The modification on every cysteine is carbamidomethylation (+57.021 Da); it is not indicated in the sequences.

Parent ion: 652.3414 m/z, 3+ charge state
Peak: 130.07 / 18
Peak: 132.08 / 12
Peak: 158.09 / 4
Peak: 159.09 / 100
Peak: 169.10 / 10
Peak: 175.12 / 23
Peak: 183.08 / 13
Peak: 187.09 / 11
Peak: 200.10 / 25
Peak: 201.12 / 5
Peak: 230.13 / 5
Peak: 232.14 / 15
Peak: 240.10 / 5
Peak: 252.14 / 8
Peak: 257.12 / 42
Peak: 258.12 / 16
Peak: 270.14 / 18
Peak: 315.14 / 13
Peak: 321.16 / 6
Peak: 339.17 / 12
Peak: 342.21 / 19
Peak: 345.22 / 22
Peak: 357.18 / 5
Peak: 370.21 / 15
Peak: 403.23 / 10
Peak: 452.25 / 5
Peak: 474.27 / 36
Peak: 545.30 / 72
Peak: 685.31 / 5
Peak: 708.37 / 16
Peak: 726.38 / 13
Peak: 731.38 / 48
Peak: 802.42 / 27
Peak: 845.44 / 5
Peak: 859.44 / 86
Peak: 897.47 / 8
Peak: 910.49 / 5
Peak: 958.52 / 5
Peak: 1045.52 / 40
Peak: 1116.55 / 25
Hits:
* AQGLPATSIAWGAWAEIGR (almost certain)
Monoisotopic mass: 1954.0061 Da | Share of listed intensity explained: 88% | Bonds covered: 14 of 18 | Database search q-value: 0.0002 | Source protein: Mycolipanoate synthase (msl3, A0A089QRB9) | Protein's organism: Mycobacterium tuberculosis | Observed mass: 1954.002 Da | Residues whose order the peaks leave open: A1-Q2, P5-S8
Assignments: y1-17 = 158.09 | imm(W) = 159.09 | int PA = 169.10 | y1 = 175.12 | b2-17 = 183.08 | b2 = 200.10 | int SI = 201.12 | int AW-28 = 230.13 | y2 = 232.14 | b3-17 = 240.10 | int PAT-18 = 252.14 | b3 = 257.12 | int AW = 258.12 | int PAT = 270.14 | int AWG = 315.14 | a4 = 342.21 | y3 = 345.22 | int PATS = 357.18 | b4 = 370.21 | y4 = 474.27 | y5 = 545.30 | b8-18 = 708.37 | b8 = 726.38 | y6 = 731.38 | y7 = 802.42 | y8 = 859.44 | b10 = 910.49 | y9 = 1045.52 | y10 = 1116.55

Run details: Sample source (organism): Mycobacterium tuberculosis TBR27. Sample conditions: material: inner membrane domain fraction; medium: Middlebrook 7H9 with OADC. Protein digestion was performed with trypsin. Mass spectrometer: Q Exactive.